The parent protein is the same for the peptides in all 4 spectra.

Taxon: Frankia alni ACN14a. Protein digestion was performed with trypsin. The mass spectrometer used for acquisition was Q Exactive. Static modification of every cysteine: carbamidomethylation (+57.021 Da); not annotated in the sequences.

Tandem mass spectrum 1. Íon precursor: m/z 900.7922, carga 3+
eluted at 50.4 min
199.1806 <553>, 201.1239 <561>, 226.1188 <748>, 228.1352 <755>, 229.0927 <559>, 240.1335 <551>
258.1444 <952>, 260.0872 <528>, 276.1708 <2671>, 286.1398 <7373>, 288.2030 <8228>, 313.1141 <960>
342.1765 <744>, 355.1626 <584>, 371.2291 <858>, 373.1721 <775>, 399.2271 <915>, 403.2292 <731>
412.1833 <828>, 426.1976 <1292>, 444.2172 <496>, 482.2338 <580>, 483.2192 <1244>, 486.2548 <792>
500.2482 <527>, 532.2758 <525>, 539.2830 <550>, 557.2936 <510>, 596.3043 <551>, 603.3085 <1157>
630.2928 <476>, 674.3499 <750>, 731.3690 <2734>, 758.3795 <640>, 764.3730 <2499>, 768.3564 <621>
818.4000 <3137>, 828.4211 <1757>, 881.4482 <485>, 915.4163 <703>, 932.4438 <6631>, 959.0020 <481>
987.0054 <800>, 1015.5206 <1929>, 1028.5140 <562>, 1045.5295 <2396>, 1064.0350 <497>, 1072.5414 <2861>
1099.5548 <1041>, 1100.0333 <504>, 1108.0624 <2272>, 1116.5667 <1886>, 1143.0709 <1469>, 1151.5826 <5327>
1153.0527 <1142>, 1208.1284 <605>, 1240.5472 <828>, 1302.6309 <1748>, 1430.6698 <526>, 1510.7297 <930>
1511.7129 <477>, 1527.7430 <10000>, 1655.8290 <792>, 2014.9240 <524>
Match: GDLLSANGGIFKPQGEAINSGAAEDIR - 99%
Ion assignments:
199.1806 <553> "unknown", 201.1239 <561> "internal LS", 226.1188 <748> "internal PQ", 228.1352 <755> "internal IN", 229.0927 <559> "internal NGG", 240.1335 <551> "unknown"
258.1444 <952> "a3", 260.0872 <528> "unknown", 276.1708 <2671> "internal FK", 286.1398 <7373> "b3", 288.2030 <8228> "y2", 313.1141 <960> "unknown"
342.1765 <744> "internal NGGI", 355.1626 <584> "unknown", 371.2291 <858> "a4", 373.1721 <775> "unknown", 399.2271 <915> "b4", 403.2292 <731> "y3"
412.1833 <828> "internal PQGE", 426.1976 <1292> "unknown", 444.2172 <496> "unknown", 482.2338 <580> "unknown", 483.2192 <1244> "internal PQGEA", 486.2548 <792> "b5"
500.2482 <527> "unknown", 532.2758 <525> "y4", 539.2830 <550> "b6-H2O", 557.2936 <510> "b6", 596.3043 <551> "internal PQGEAI", 603.3085 <1157> "y5"
630.2928 <476> "unknown", 674.3499 <750> "y6", 731.3690 <2734> "y7", 758.3795 <640> "unknown", 764.3730 <2499> "y15++", 768.3564 <621> "b9-NH3"
818.4000 <3137> "y8", 828.4211 <1757> "b17++", 881.4482 <485> "b10-NH3", 915.4163 <703> "y9-NH3", 932.4438 <6631> "y9", 959.0020 <481> "unknown"
987.0054 <800> "y19++", 1015.5206 <1929> "y20++", 1028.5140 <562> "b11-NH3", 1045.5295 <2396> "b11", 1064.0350 <497> "y21-NH3++", 1072.5414 <2861> "y21++"
1099.5548 <1041> "y11-NH3", 1100.0333 <504> "unknown", 1108.0624 <2272> "y22++", 1116.5667 <1886> "y11", 1143.0709 <1469> "y23-NH3++", 1151.5826 <5327> "y23++"
1153.0527 <1142> "unknown", 1208.1284 <605> "y24++", 1240.5472 <828> "unknown", 1302.6309 <1748> "y13", 1430.6698 <526> "y14", 1510.7297 <930> "y15-NH3"
1511.7129 <477> "unknown", 1527.7430 <10000> "y15", 1655.8290 <792> "b17", 2014.9240 <524> "unknown"

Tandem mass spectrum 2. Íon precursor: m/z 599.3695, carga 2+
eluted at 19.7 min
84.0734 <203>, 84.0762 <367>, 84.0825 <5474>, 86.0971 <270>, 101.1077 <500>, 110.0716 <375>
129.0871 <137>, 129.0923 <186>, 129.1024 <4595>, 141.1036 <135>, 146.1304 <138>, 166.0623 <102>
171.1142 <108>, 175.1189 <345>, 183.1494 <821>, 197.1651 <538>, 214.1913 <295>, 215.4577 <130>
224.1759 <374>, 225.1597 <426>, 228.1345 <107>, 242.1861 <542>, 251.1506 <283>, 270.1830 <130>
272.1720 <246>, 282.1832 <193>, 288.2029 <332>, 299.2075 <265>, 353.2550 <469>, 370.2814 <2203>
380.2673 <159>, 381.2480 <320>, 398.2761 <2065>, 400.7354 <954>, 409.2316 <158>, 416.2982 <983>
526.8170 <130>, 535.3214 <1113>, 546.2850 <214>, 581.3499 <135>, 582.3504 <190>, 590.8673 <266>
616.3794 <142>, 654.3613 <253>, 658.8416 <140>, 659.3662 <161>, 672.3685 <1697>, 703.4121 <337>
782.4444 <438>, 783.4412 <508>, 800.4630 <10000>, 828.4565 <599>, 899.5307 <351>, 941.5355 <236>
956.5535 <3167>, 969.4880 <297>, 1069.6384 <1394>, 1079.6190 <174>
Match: KLGVPSAEIRK - 99%
Ion assignments:
84.0734 <203> "unknown", 84.0762 <367> "unknown", 84.0825 <5474> "unknown", 86.0971 <270> "immonium L/I", 101.1077 <500> "a1", 110.0716 <375> "unknown"
129.0871 <137> "unknown", 129.0923 <186> "unknown", 129.1024 <4595> "y1-H2O", 141.1036 <135> "unknown", 146.1304 <138> "unknown", 166.0623 <102> "unknown"
171.1142 <108> "internal LG", 175.1189 <345> "unknown", 183.1494 <821> "unknown", 197.1651 <538> "unknown", 214.1913 <295> "a2", 215.4577 <130> "unknown"
224.1759 <374> "b2-H2O", 225.1597 <426> "b2-NH3", 228.1345 <107> "unknown", 242.1861 <542> "b2", 251.1506 <283> "unknown", 270.1830 <130> "internal LGV"
272.1720 <246> "unknown", 282.1832 <193> "b3-NH3", 288.2029 <332> "unknown", 299.2075 <265> "b3", 353.2550 <469> "unknown", 370.2814 <2203> "a4"
380.2673 <159> "b4-H2O", 381.2480 <320> "b4-NH3", 398.2761 <2065> "b4", 400.7354 <954> "y7++", 409.2316 <158> "unknown", 416.2982 <983> "y3"
526.8170 <130> "unknown", 535.3214 <1113> "y10++", 546.2850 <214> "unknown", 581.3499 <135> "unknown", 582.3504 <190> "unknown", 590.8673 <266> "unknown"
616.3794 <142> "y5", 654.3613 <253> "internal PSAEIR", 658.8416 <140> "unknown", 659.3662 <161> "unknown", 672.3685 <1697> "unknown", 703.4121 <337> "y6"
782.4444 <438> "b8", 783.4412 <508> "y7-NH3", 800.4630 <10000> "y7", 828.4565 <599> "unknown", 899.5307 <351> "y8", 941.5355 <236> "unknown"
956.5535 <3167> "y9", 969.4880 <297> "unknown", 1069.6384 <1394> "y10", 1079.6190 <174> "unknown"

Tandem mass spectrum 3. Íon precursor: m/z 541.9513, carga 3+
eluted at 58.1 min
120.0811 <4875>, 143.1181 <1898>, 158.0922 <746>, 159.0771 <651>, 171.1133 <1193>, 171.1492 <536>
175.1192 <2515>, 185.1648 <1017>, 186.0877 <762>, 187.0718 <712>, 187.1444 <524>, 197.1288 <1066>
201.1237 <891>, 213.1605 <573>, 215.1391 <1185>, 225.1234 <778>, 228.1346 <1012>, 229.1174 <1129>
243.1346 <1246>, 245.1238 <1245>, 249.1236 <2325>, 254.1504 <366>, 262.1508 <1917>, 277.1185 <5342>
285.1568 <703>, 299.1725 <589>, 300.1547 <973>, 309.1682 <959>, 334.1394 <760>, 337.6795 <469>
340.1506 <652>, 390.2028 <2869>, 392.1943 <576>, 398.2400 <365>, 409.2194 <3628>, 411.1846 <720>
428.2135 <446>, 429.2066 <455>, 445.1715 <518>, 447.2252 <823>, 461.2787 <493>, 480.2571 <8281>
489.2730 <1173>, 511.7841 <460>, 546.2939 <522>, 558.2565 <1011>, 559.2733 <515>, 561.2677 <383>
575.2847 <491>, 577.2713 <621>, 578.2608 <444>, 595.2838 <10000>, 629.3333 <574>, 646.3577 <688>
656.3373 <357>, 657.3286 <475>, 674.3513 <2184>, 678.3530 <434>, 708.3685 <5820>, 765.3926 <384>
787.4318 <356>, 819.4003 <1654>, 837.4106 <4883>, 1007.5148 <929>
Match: FEIVQGLELDAFSR - 99%
Ion assignments:
120.0811 <4875> "immonium F", 143.1181 <1898> "internal GL-CO", 158.0922 <746> "y1-NH3", 159.0771 <651> "internal DA-CO", 171.1133 <1193> "internal GL", 171.1492 <536> "unknown"
175.1192 <2515> "y1", 185.1648 <1017> "internal IV-CO", 186.0877 <762> "internal QG", 187.0718 <712> "internal DA", 187.1444 <524> "unknown", 197.1288 <1066> "unknown"
201.1237 <891> "internal LD-CO", 213.1605 <573> "internal IV", 215.1391 <1185> "internal EI-CO", 225.1234 <778> "internal EI-H2O", 228.1346 <1012> "internal VQ", 229.1174 <1129> "internal LD"
243.1346 <1246> "internal EI", 245.1238 <1245> "y2-NH3", 249.1236 <2325> "a2", 254.1504 <366> "unknown", 262.1508 <1917> "y2", 277.1185 <5342> "b2"
285.1568 <703> "internal VQG", 299.1725 <589> "internal QGL", 300.1547 <973> "internal GLE", 309.1682 <959> "unknown", 334.1394 <760> "internal DAF", 337.6795 <469> "unknown"
340.1506 <652> "unknown", 390.2028 <2869> "b3", 392.1943 <576> "y3-NH3", 398.2400 <365> "internal IVQG", 409.2194 <3628> "y3", 411.1846 <720> "unknown"
428.2135 <446> "internal QGLE", 429.2066 <455> "unknown", 445.1715 <518> "unknown", 447.2252 <823> "internal LDAF", 461.2787 <493> "a4", 480.2571 <8281> "y4"
489.2730 <1173> "b4", 511.7841 <460> "unknown", 546.2939 <522> "unknown", 558.2565 <1011> "unknown", 559.2733 <515> "unknown", 561.2677 <383> "unknown"
575.2847 <491> "unknown", 577.2713 <621> "y5-H2O", 578.2608 <444> "y5-NH3", 595.2838 <10000> "y5", 629.3333 <574> "unknown", 646.3577 <688> "a6"
656.3373 <357> "b6-H2O", 657.3286 <475> "b6-NH3", 674.3513 <2184> "b6", 678.3530 <434> "unknown", 708.3685 <5820> "y6", 765.3926 <384> "unknown"
787.4318 <356> "b7", 819.4003 <1654> "y7-H2O", 837.4106 <4883> "y7", 1007.5148 <929> "y9"

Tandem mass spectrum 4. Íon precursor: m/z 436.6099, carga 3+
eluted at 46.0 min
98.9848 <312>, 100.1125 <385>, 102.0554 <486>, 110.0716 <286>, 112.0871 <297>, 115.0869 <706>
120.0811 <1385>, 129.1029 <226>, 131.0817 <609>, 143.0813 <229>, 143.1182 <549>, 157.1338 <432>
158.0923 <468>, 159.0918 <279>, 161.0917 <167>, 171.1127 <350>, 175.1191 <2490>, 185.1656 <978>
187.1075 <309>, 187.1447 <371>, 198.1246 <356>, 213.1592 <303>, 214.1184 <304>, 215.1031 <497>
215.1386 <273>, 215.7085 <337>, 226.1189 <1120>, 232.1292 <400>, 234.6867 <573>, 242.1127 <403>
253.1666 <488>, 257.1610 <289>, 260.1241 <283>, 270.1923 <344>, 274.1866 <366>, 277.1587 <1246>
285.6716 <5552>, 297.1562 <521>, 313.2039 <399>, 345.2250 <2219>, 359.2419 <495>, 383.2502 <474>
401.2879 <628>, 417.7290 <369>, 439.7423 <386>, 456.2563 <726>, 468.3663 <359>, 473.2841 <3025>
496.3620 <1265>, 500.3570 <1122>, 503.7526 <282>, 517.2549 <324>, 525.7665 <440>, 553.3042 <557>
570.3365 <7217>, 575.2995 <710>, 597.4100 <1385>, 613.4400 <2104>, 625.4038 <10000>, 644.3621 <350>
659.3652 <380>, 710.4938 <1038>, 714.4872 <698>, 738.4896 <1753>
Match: LRLLEIPQAVR - 99%
Ion assignments:
98.9848 <312> "unknown", 100.1125 <385> "unknown", 102.0554 <486> "immonium E", 110.0716 <286> "unknown", 112.0871 <297> "immonium R-NH3", 115.0869 <706> "unknown"
120.0811 <1385> "unknown", 129.1029 <226> "unknown", 131.0817 <609> "unknown", 143.0813 <229> "unknown", 143.1182 <549> "internal AV-CO", 157.1338 <432> "unknown"
158.0923 <468> "y1-NH3", 159.0918 <279> "unknown", 161.0917 <167> "unknown", 171.1127 <350> "internal AV", 175.1191 <2490> "y1", 185.1656 <978> "unknown"
187.1075 <309> "unknown", 187.1447 <371> "unknown", 198.1246 <356> "internal PQ-CO", 213.1592 <303> "unknown", 214.1184 <304> "unknown", 215.1031 <497> "unknown"
215.1386 <273> "unknown", 215.7085 <337> "unknown", 226.1189 <1120> "internal PQ", 232.1292 <400> "unknown", 234.6867 <573> "unknown", 242.1127 <403> "unknown"
253.1666 <488> "b2-NH3", 257.1610 <289> "y2-NH3", 260.1241 <283> "unknown", 270.1923 <344> "b2", 274.1866 <366> "y2", 277.1587 <1246> "y5-NH3++"
285.6716 <5552> "y5++", 297.1562 <521> "internal PQA", 313.2039 <399> "b5++", 345.2250 <2219> "y3", 359.2419 <495> "unknown", 383.2502 <474> "unknown"
401.2879 <628> "unknown", 417.7290 <369> "unknown", 439.7423 <386> "unknown", 456.2563 <726> "y4-NH3", 468.3663 <359> "a4", 473.2841 <3025> "y4"
496.3620 <1265> "b4", 500.3570 <1122> "unknown", 503.7526 <282> "unknown", 517.2549 <324> "unknown", 525.7665 <440> "unknown", 553.3042 <557> "y5-NH3"
570.3365 <7217> "y5", 575.2995 <710> "unknown", 597.4100 <1385> "a5", 613.4400 <2104> "unknown", 625.4038 <10000> "b5", 644.3621 <350> "unknown"
659.3652 <380> "unknown", 710.4938 <1038> "a6", 714.4872 <698> "unknown", 738.4896 <1753> "b6"

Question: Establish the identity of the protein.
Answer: Malate dehydrogenase (mdh, Q0RE66).

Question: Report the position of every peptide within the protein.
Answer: LRLLEIPQAVR (39-49), GDLLSANGGIFKPQGEAINSGAAEDIR (100-126), KLGVPSAEIRK (171-181), FEIVQGLELDAFSR (293-306).

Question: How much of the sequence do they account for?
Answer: Residues covered: 63; residues in the protein: 329; coverage: 19%.